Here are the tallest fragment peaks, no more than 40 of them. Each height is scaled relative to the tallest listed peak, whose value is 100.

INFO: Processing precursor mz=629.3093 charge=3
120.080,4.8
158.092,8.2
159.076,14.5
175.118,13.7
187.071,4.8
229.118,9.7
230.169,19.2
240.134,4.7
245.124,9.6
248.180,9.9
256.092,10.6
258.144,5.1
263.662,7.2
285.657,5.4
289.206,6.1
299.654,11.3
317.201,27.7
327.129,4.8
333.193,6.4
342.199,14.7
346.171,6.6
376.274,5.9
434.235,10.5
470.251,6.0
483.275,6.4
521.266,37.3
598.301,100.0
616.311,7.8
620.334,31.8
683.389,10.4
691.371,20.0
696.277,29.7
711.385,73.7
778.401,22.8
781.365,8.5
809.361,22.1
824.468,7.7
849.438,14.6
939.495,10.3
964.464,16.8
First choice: [TMT6plex]-SPS[Phospho]DLLDASAVSATSR
Estimated probability: 0.95
Molecular formula: C72[13C]4H130N20[15N]O32P; Precursor mass error: +1.5 ppm; Intensity explained: 86%; Bonds covered: 11 of 15; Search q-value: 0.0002; Taxon: Homo sapiens
Peaks accounted for: 158.092 is y1-NH3; 159.076 is internal AS; 175.118 is y1; 187.071 is internal DA; 229.118 is internal DL; 230.169 is cleaved tag; 240.134 is internal SAV-H2O; 245.124 is y2-NH3; 258.144 is internal SAV; 289.206 is a1; 317.201 is b1; 342.199 is internal DLL; 346.171 is y3-NH3; 434.235 is y4; 483.275 is b3-H3PO4; 521.266 is y5; 598.301 is b4-H3PO4; 620.334 is y6; 691.371 is y7; 696.277 is b4; 711.385 is b5-H3PO4; 778.401 is y8; 781.365 is a5; 809.361 is b5; 824.468 is b6-H3PO4; 849.438 is y9; 939.495 is b7-H3PO4; 964.464 is y10

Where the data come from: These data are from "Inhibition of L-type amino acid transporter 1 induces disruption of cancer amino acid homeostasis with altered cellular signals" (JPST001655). Species: Homo sapiens. Digestion: trypsin. The instrument in this experiment was Q Exactive.